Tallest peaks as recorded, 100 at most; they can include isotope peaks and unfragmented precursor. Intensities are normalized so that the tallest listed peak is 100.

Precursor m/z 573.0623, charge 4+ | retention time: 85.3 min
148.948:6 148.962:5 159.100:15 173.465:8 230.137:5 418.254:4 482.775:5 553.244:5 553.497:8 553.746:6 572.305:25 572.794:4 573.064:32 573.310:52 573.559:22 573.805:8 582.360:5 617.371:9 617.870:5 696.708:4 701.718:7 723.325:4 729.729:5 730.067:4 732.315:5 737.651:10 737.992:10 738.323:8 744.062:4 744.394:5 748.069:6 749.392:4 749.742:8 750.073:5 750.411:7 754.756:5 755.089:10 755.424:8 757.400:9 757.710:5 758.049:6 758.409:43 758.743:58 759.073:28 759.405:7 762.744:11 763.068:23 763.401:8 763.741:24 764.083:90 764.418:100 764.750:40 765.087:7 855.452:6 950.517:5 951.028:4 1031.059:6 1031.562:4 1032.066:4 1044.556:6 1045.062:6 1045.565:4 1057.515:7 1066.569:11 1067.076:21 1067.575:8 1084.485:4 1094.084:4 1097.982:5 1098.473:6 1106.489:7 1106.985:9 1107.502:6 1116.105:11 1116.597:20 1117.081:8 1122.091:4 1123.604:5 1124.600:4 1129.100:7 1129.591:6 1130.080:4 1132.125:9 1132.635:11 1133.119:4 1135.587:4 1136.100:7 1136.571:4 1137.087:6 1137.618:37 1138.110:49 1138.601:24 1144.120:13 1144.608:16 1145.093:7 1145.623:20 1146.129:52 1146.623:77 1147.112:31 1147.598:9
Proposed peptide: SVSTDELGPPGRLEGVPRPVAR
Assignment confidence: 99%
Close rivals: none close
Modifications: none | Calculated monoisotopic mass: 2288.2237 Da | Cleavages seen: 6 of 21 | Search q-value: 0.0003 | Protein's organism: Mus musculus | Neutral mass: 2288.220 Da | Order taken from the database: S1-G11, R12-L13, G15-P17, R18-V20
Ion assignments: 159.100 -> z1 | 230.137 -> z2 | 582.360 -> z5 | 418.254 -> z8++ | 482.775 -> z9++ | 617.371 -> z11++ | 1057.515 -> c11 | 1031.059 -> c20++ | 1066.569 -> c21++ | 573.064 -> precursor++++ | 573.310 -> precursor++++ isotope | 573.559 -> precursor++++ 2nd isotope | 573.805 -> precursor++++ 3rd isotope | 617.870 -> z11++ isotope | 1031.562 -> c20++ isotope | 1032.066 -> c20++ 2nd isotope | 1067.076 -> c21++ isotope | 1067.575 -> c21++ 2nd isotope

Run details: In terms of species, the sample is from Mus musculus. Experimental condition: run type: fraction series; strain: C57BL/6; material: hippocampus; extract: synaptosome fraction; treatment: DSSO cross-linking; fraction: SCX fraction 17. Digested with trypsin. Instrument = LTQ Orbitrap Elite; fragmentation = ETD.